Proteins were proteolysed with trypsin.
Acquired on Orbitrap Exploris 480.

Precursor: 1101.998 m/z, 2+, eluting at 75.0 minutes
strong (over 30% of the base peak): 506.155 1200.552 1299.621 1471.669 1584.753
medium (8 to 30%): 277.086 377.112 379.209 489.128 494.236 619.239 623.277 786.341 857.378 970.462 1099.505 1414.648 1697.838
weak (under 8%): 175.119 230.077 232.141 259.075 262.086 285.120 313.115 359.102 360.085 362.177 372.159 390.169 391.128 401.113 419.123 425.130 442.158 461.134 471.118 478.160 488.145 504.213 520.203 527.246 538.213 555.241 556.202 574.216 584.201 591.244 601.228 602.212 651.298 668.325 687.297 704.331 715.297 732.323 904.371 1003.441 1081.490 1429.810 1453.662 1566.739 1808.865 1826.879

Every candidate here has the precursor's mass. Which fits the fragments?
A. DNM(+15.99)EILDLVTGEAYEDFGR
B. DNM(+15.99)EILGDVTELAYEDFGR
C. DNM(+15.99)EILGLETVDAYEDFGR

Option B: DNM(+15.99)EILGDVTELAYEDFGR. A count of matched b and y ions gives 16 for A, 23 for B and 18 for C.

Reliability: 0.99
Ion assignments: 175.119 = y1, 232.141 = y2, 379.209 = y3, 494.236 = y4, 623.277 = y5, 786.341 = y6, 857.378 = y7, 970.462 = y8, 1099.505 = y9, 1200.552 = y10, 1299.621 = y11, 1414.648 = y12, 1471.669 = y13, 1584.753 = y14, 1697.838 = y15, 1826.879 = y16, 230.077 = b2, 377.112 = b3, 506.155 = b4, 619.239 = b5, 732.323 = b6, 904.371 = b8, 1003.441 = b9, 1081.490 = y9-H2O, 1453.662 = y13-H2O, 1566.739 = y14-H2O, 1808.865 = y16-H2O, 313.115 = b3-CH4SO, 359.102 = b3-H2O, 360.085 = b3-NH3, 442.158 = b4-CH4SO, 488.145 = b4-H2O, 489.128 = b4-NH3, 555.241 = b5-CH4SO, 601.228 = b5-H2O, 602.212 = b5-NH3, 668.325 = b6-CH4SO, 715.297 = b6-NH3, 478.160 = a4, 591.244 = a5, 704.331 = a6, 259.075 = internal-M(+15.99)E-H2O, 262.086 = internal-NM(+15.99), 277.086 = internal-M(+15.99)E, 372.159 = internal-M(+15.99)EI-H2O, 390.169 = internal-M(+15.99)EI, 391.128 = internal-NM(+15.99)E, 504.213 = internal-NM(+15.99)EI